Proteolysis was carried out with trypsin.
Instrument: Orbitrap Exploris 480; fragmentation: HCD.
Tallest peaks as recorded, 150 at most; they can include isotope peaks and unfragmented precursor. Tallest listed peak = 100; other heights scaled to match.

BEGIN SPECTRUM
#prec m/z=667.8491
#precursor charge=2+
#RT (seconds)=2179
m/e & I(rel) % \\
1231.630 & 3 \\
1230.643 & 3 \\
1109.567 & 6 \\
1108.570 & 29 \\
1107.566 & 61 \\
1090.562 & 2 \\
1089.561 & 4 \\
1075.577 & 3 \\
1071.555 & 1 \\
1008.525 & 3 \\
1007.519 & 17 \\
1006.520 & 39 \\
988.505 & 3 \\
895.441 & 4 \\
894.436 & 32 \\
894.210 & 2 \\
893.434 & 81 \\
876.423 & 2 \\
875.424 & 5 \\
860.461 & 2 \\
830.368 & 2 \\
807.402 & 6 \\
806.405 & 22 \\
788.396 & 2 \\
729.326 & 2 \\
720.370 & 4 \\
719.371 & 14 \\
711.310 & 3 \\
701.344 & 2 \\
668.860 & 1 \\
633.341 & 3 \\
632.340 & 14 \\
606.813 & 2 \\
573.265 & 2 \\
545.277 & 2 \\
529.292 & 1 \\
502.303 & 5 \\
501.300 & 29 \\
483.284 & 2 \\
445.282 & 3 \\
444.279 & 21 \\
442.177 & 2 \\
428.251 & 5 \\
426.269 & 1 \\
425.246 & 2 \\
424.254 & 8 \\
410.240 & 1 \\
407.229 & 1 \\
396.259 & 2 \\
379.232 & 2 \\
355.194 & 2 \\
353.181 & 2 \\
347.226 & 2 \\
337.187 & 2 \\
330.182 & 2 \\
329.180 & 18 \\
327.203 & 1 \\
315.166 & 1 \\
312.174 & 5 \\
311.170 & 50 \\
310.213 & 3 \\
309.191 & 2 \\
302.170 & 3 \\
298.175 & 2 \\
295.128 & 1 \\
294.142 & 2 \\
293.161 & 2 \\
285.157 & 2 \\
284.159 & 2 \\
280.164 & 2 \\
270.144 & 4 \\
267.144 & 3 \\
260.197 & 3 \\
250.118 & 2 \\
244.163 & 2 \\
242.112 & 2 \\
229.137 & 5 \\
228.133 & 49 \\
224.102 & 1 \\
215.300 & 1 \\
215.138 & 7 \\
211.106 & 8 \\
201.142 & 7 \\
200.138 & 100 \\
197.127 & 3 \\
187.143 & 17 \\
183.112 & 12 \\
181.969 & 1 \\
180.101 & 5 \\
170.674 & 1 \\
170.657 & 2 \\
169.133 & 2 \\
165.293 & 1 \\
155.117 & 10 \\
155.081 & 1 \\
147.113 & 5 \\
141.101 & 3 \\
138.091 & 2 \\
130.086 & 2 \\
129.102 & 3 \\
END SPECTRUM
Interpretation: NLTISSSMGPSIK [almost certain, 99%]
Mods: none | Calculated mass: 1333.6912 Da | Error: -5.6 ppm | Explained intensity: 87% | Backbone bonds with an ion: 11 of 12 | Measured neutral mass: 1333.684 Da | Residues the ladder does not order: N1-L2
Assigned peaks:
200.138,a2
893.434,y9
1107.566,y11
311.170,b3-H2O
228.133,b2
1006.520,y10
894.436,y9 iso1
501.300,y5
1108.570,y11 iso1
806.405,y8
444.279,y4
329.180,b3
1007.519,y10 iso1
187.143,int(LT-CO)
719.371,y7
632.340,y6
424.254,b4-H2O
211.106,b2-NH3
215.138,int(LT)
201.142,a2 iso1
807.402,y8 iso1
1109.567,y11 iso2
312.174,b3-H2O iso1
502.303,y5 iso1
875.424,y9-H2O
147.113,y1
229.137,b2 iso1
895.441,y9 iso2
720.370,y7 iso1
1089.561,y11-H2O
302.170,int(TIS)
445.282,y4 iso1
260.197,y2
1008.525,y10 iso2
129.102,y1-H2O
988.505,y10-H2O
197.127,int(LT-H2O)
633.341,y6 iso1
1090.562,y11-H2O iso1
330.182,b3 iso1
545.277,y11-H2O^2
284.159,int(TIS-H2O)
347.226,y3
355.194,int(GPSI)
788.396,y8-H2O
298.175,int(PSI)
280.164,int(PSI-H2O)
876.423,y9-H2O iso1
130.086,y1-NH3
242.112,int(GPS)
426.269,y4-H2O
529.292,b5
224.102,int(GPS-H2O)
155.081,int(GP)